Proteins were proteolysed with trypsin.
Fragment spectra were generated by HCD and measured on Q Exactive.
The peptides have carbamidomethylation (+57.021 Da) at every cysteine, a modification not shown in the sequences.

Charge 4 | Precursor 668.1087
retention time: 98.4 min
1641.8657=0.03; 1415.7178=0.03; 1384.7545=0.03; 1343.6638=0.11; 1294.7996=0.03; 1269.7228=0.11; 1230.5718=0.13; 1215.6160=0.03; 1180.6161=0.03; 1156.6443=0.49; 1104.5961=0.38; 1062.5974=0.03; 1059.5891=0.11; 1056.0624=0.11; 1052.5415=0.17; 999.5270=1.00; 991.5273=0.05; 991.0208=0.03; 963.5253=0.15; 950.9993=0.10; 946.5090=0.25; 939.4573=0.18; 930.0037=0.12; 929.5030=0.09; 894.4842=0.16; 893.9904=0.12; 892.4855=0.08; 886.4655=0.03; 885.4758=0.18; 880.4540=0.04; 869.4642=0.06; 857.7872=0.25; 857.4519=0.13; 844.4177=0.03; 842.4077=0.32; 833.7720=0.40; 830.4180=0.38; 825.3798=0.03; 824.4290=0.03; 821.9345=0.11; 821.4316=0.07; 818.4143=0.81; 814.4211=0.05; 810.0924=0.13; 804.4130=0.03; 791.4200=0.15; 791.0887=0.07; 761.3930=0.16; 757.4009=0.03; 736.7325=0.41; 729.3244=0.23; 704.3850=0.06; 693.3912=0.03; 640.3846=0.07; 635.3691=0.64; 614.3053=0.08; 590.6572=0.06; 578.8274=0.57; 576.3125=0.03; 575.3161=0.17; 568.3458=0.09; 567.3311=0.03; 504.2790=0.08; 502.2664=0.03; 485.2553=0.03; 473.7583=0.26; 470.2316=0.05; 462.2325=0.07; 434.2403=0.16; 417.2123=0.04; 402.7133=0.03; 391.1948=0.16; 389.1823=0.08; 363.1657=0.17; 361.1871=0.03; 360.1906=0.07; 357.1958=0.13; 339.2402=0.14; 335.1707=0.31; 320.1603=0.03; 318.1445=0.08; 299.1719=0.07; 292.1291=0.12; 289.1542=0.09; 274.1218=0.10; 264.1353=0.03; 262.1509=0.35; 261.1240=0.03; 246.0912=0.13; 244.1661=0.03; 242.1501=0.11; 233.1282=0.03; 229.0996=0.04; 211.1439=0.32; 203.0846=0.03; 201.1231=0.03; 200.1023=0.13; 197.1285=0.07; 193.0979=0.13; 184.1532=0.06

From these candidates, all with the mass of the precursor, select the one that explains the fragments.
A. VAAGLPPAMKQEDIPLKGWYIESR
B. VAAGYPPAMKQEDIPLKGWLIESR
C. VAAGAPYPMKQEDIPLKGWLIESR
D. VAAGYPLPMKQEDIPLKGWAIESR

VAAGYPLPMKQEDIPLKGWAIESR, candidate D. A count of matched b and y ions gives 10 for A, 14 for B, 9 for C and 31 for D.

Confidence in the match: 99%
Fragment ions:
262.1509  y2+
391.1948  y3+
504.2790  y4+
575.3161  y5+
761.3930  y6+
818.4143  y7+
946.5090  y8+
473.7583  y8++
1059.5891  y9+
1156.6443  y10+
578.8274  y10++
1269.7228  y11+
635.3691  y11++
1384.7545  y12+
1641.8657  y14+
821.4316  y14++
885.4758  y15++
590.6572  y15+++
950.9993  y16++
999.5270  y17++
1056.0624  y18++
704.3850  y18+++
1104.5961  y19++
736.7325  y19+++
791.0887  y20+++
810.0924  y21+++
833.7720  y22+++
857.4519  y23+++
242.1501  b3+
299.1719  b4+
462.2325  b5+
991.0208  y17-NH3++
434.2403  a5+
200.1023  int AAG
211.1439  int PL
229.0996  int PM
233.1282  int YP-CO
261.1240  int YP
292.1291  int AGY
318.1445  int GYP
339.2402  int PLK
357.1958  int PMK
363.1657  int AAGY
389.1823  int AGYP
485.2553  int PMKQ
567.3311  int PLPMK
729.3244  int PMKQED
791.4200  y20+++ 13C
821.9345  y14++ 13C
857.7872  y23+++ 13C
991.5273  y17-NH3++ 13C